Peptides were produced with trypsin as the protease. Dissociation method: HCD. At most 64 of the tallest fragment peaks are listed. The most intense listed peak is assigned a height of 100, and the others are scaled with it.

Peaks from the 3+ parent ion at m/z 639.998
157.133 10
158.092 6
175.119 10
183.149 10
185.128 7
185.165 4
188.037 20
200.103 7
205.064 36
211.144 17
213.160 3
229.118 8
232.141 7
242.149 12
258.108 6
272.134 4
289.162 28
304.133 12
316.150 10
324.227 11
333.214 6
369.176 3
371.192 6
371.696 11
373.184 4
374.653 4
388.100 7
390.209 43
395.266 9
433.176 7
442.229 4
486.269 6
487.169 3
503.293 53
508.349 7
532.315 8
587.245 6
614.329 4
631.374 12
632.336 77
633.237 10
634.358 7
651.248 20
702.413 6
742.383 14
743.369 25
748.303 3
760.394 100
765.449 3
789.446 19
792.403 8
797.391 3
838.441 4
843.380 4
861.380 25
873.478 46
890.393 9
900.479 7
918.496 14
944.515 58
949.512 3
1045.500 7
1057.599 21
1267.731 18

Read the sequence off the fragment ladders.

Taking the precursor at m/z 639.998 with its charge of 3+, we get a neutral mass of 1916.972 Da.

y series | from C-terminus | start H2O + H+ (19.018):
y1 175.119: +156.101 = R
y2 232.141: +57.022 = G
y3 289.162: +57.021 = G
y4 390.209: +101.047 = T
y5 503.293: +113.084 = L/I
y6 632.336: +129.043 = E
y7 760.394: +128.058 = Q
y8 873.478: +113.084 = L/I
y9 944.515: +71.037 = A
y10 1057.599: +113.084 = L/I
y12 1267.731: +210.132 = possibly L/I + P (order not shown)
Gap from the last y ion to MH+: 650.25 = an unread stretch

Reading the b ions from the N-terminus, with a proton (1.007) as the start:
b2 205.064: +204.057 = possibly G + M(+15.99) (order not shown)
b3 304.133: +99.069 = V
b4 433.176: +129.043 = E
b6 651.248: +218.072 = possibly A + M(+15.99), or M + S (order not shown)
b7 748.303: +97.055 = P
b8 861.380: +113.077 = L/I
b10 1045.500: +184.120 = possibly A + L/I (order not shown)

These singly charged ions give only part of the sequence: <gap 204.057>VE<gap 218.072>PLLALQELTGGR. L stands for leucine or isoleucine, which have the same mass.

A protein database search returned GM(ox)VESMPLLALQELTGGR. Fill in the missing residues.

The gap of 204.057 is GM(ox), calculated 204.057.
The gap of 218.072 is SM, calculated 218.073.
The whole peptide comes to 1916.970 Da, against 1916.972 measured.

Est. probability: 99%
Assignments: 157.13 [int(LA-CO)] | 158.09 [y1-NH3] | 175.12 [y1] | 183.15 [int(PL-CO)] | 185.13 [int(LA)] | 205.06 [b2] | 211.14 [int(PL)] | 229.12 [int(VE)] | 232.14 [y2] | 242.15 [int(LQ)] | 258.11 [int(QE)] | 272.13 [y3-NH3] | 289.16 [y3] | 304.13 [b3] | 316.15 [int(VES)] | 324.23 [int(PLL)] | 369.18 [b4-CH4SO] | 371.19 [int(LQE)] | 371.70 [y7-H2O++] | 373.18 [y4-NH3] | 390.21 [y4] | 395.27 [int(PLLA)] | 433.18 [b4] | 442.23 [int(ALQE)] | 486.27 [y5-NH3] | 503.29 [y5] | 508.35 [int(PLLAL)] | 587.25 [b6-CH4SO] | 614.33 [y6-H2O] | 632.34 [y6] | 633.24 [b6-H2O] | 651.25 [b6] | 742.38 [y7-H2O] | 743.37 [y7-NH3] | 748.30 [b7] | 760.39 [y7] | 843.38 [b8-H2O] | 861.38 [b8] | 873.48 [y8] | 944.52 [y9] | 1045.50 [b10] | 1057.60 [y10] | 1267.73 [y12]
Probably mixed in: AQDEVFEALESAVQASVK, charge 3, m/z 640.99; its peaks: 200.10 [b2] | 333.21 [y3] | 631.37 [y6] | 702.41 [y7] | 789.45 [y8] | 890.39 [b8]